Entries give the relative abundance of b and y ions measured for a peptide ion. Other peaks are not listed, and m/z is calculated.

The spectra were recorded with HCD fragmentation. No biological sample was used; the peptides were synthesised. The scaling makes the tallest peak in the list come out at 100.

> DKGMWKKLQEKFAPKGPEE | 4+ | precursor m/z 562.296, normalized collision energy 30
  "148.060","100" <y1>
  "244.129","14" <b2>
  "328.666","15" <y6(2+)>
  "374.156","6" <y3>
  "458.252","13" <b11(3+)>
  "494.276","9" <b8(2+)>
  "500.940","6" <y13(3+)>
  "507.275","17" <b12(3+)>
  "530.954","25" <b13(3+)>
  "558.305","53" <b9(2+)>
  "559.272","7" <y5>
  "563.304","6" <b14(3+)>
  "606.003","11" <b15(3+)>
  "622.826","11" <b10(2+)>
  "656.325","69" <y6>
  "668.352","47" <y17(3+)>
  "686.859","30" <y12(2+)>
  "686.874","30" <b11(2+)>
  "700.375","44" <b18(3+)>
  "727.362","19" <y7>
  "750.906","17" <y13(2+)>
  "760.408","7" <b12(2+)>
  "795.927","6" <b13(2+)>
  "874.430","11" <y8>

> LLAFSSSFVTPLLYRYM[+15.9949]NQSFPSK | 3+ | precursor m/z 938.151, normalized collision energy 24
  "147.113","1" <y1>
  "227.175","100" <b2>
  "234.145","1" <y2>
  "298.213","83" <b3>
  "331.198","27" <y3>
  "445.281","14" <b4>
  "478.266","3" <y4>
  "532.313","10" <b5>
  "565.298","3" <y5>
  "619.345","5" <b6>
  "637.303","2" <y10(2+)>
  "693.357","1" <y6>
  "706.377","4" <b7>
  "718.835","3" <y11(2+)>
  "775.377","1" <y12(2+)>
  "807.400","2" <y7>
  "853.445","3" <b8>
  "880.445","33" <y14(2+)>
  "930.969","46" <y15(2+)>
  "952.514","3" <b9>
  "980.503","50" <y16(2+)>
  "1053.562","2" <b10>
  "1054.038","43" <y17(2+)>
  "1097.554","42" <y18(2+)>
  "1117.498","1" <y9>
  "1124.577","1" <b19(2+)>
  "1141.070","53" <y19(2+)>
  "1150.614","1" <b11>
  "1184.586","93" <y20(2+)>
  "1241.627","1" <b21(2+)>
  "1258.120","45" <y21(2+)>
  "1273.599","1" <y10>
  "1293.639","57" <y22(2+)>
  "1350.181","2" <y23(2+)>
  "1436.663","1" <y11>
  "1759.884","1" <y14>

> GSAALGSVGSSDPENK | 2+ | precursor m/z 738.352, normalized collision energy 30
  "145.061","2" <b2>
  "147.113","6" <y1>
  "216.098","19" <b3>
  "261.156","13" <y2>
  "287.135","58" <b4>
  "400.219","16" <b5>
  "457.241","4" <b6>
  "466.720","2" <y9(2+)>
  "487.251","95" <y4>
  "544.273","5" <b7>
  "595.288","4" <y12(2+)>
  "602.278","9" <y5>
  "643.341","3" <b8>
  "689.310","10" <y6>
  "700.362","3" <b9>
  "776.342","14" <y7>
  "833.364","74" <y8>
  "932.432","27" <y9>
  "989.453","3" <b12>
  "1019.464","28" <y10>
  "1076.485","100" <y11>
  "1189.570","22" <y12>
  "1260.607","4" <y13>

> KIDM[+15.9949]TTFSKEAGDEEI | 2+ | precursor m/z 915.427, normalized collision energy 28
  "242.186","13" <b2>
  "357.213","43" <b3>
  "390.187","10" <y3>
  "599.295","13" <b10(2+)>
  "605.296","12" <b5>
  "633.273","17" <y6>
  "706.344","16" <b6>
  "720.837","77" <b13(2+)>
  "762.315","12" <y7>
  "785.359","46" <b14(2+)>
  "849.880","100" <b15(2+)>
  "853.412","36" <b7>
  "890.410","17" <y8>
  "940.444","21" <b8>
  "977.442","26" <y9>
  "1068.539","15" <b9>
  "1124.511","24" <y10>
  "1197.582","21" <b10>
  "1268.619","19" <b11>

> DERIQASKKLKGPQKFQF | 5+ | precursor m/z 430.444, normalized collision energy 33
  "166.086","100" <y1>
  "201.093","11" <b3(2+)>
  "245.077","8" <b2>
  "294.145","5" <y2>
  "321.664","2" <b5(2+)>
  "349.187","1" <y5(2+)>
  "397.713","5" <y6(2+)>
  "401.178","30" <b3>
  "450.275","2" <y11(3+)>
  "452.265","3" <b12(3+)>
  "479.286","7" <y12(3+)>
  "484.616","1" <b13(3+)>
  "502.965","15" <y13(3+)>
  "514.262","7" <b4>
  "527.302","5" <b14(3+)>
  "545.651","1" <y14(3+)>
  "546.814","3" <y9(2+)>
  "569.308","4" <y4>
  "570.000","2" <b15(3+)>
  "610.861","5" <y10(2+)>
  "642.321","2" <b5>
  "674.909","1" <y11(2+)>
  "718.425","3" <y12(2+)>
  "790.449","1" <b14(2+)>
  "794.420","1" <y6>
  "851.441","3" <y7>

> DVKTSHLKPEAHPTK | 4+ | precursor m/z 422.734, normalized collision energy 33
  "147.113","39" <y1>
  "173.110","22" <y3(2+)>
  "215.103","13" <b2>
  "241.640","6" <y4(2+)>
  "248.160","35" <y2>
  "277.158","17" <y5(2+)>
  "334.672","14" <b6(2+)>
  "345.213","100" <y3>
  "386.552","18" <y10(3+)>
  "390.206","70" <y7(2+)>
  "391.214","8" <b7(2+)>
  "415.563","6" <y11(3+)>
  "444.245","6" <b4>
  "448.574","11" <b12(3+)>
  "449.246","48" <y12(3+)>
  "454.253","22" <y8(2+)>
  "482.272","7" <y4>
  "491.944","32" <y13(3+)>
  "503.788","12" <b9(2+)>
  "531.277","8" <b5>
  "553.309","16" <y5>
  "568.309","10" <b10(2+)>
  "579.325","13" <y10(2+)>
  "622.841","12" <y11(2+)>
  "668.336","14" <b6>
  "672.357","10" <b12(2+)>
  "673.365","28" <y12(2+)>
  "682.352","15" <y6>
  "779.405","62" <y7>
  "781.420","12" <b7>
  "907.500","9" <y8>